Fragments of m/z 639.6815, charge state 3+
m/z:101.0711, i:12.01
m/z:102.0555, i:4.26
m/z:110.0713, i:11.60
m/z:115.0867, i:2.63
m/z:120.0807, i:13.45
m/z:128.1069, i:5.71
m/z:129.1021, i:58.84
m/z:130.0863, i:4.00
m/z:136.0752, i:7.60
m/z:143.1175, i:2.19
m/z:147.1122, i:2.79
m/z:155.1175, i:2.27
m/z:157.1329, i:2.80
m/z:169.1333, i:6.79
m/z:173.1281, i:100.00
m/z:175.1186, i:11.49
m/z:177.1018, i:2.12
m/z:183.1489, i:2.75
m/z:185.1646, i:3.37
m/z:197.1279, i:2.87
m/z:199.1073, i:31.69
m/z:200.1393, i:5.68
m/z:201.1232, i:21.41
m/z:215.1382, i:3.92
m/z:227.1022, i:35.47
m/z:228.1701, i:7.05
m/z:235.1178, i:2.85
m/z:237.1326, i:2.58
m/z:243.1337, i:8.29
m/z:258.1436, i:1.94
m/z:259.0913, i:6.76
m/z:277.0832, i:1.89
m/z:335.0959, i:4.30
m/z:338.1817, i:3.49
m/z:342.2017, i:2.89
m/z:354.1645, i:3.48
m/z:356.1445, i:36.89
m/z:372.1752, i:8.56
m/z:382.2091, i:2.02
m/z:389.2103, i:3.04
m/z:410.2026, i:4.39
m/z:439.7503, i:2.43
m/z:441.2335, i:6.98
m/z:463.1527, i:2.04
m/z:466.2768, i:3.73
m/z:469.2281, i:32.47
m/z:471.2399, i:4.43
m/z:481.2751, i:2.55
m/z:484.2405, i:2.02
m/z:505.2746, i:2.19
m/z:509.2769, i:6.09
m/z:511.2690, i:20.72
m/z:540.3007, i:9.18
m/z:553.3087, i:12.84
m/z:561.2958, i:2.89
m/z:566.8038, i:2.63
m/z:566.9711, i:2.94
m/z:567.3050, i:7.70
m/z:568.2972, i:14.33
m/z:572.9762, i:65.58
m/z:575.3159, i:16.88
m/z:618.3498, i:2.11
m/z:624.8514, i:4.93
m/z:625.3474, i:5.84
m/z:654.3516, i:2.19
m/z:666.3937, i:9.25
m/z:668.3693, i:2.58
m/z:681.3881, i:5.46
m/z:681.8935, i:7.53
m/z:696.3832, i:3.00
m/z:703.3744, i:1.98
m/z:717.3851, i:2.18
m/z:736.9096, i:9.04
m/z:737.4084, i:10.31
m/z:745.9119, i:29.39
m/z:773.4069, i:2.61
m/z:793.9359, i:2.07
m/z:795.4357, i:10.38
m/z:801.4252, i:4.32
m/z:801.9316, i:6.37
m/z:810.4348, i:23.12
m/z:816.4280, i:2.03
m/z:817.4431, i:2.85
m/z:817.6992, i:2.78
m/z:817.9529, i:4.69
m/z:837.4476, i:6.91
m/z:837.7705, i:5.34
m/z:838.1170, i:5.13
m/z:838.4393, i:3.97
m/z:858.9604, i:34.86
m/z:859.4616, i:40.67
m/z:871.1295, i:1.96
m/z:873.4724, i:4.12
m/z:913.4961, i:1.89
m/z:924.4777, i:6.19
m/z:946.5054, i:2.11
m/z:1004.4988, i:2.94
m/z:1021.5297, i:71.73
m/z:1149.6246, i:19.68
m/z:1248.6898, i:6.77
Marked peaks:
175.1186: y1
338.1817: y2
466.2768: y3
553.3087: y4
666.3937: y5
795.4357: y6
924.4777: y7
1021.5297: y8
511.2690: y8++
1149.6246: y9
575.3159: y9++
1248.6898: y10
624.8514: y10++
681.3881: y11++
745.9119: y12++
810.4348: y13++
858.9604: y14++
572.9762: y14+++
201.1232: b2
1004.4988: y8-NH3
566.8038: y9-NH3++
736.9096: y12-H2O++
801.4252: y13-H2O++
439.7503: b8-H2O++
717.3851: b13-H2O++
173.1281: a2
169.1333: internal VP-CO
197.1279: internal VP
199.1073: internal PE-CO
215.1382: internal EL-CO
227.1022: internal PE
228.1701: internal VK
243.1337: internal EL
259.0913: internal EE
342.2017: internal ELV
354.1645: internal EEL-H2O
356.1445: internal PEE
372.1752: internal EEL
469.2281: internal PEEL
484.2405: internal KPEE
568.2972: internal PEELV
102.0555: immonium E
136.0752: immonium Y
625.3474: y10++ M+1
681.8935: y11++ M+1
737.4084: y12-H2O++ M+1
801.9316: y13-H2O++ M+1
859.4616: y14++ M+1
Sequence: TVPEELVKPEELSKYR 99%
Molecular formula: C86H141N21O28; Theoretical neutral mass: 1916.0255 Da; Precursor mass error: -1.5 ppm; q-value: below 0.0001; From protein: Pre-mRNA-processing factor 19 (PRPF19, Q9UMS4); Location: 193-208; Protein's organism: Homo sapiens; Measured neutral mass: 1916.023 Da; Stretches of unproven order: T1-V2

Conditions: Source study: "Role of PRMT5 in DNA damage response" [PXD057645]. Sample from Homo sapiens. Digested with trypsin. The spectra come from Orbitrap Exploris 240, and fragmentation was by HCD.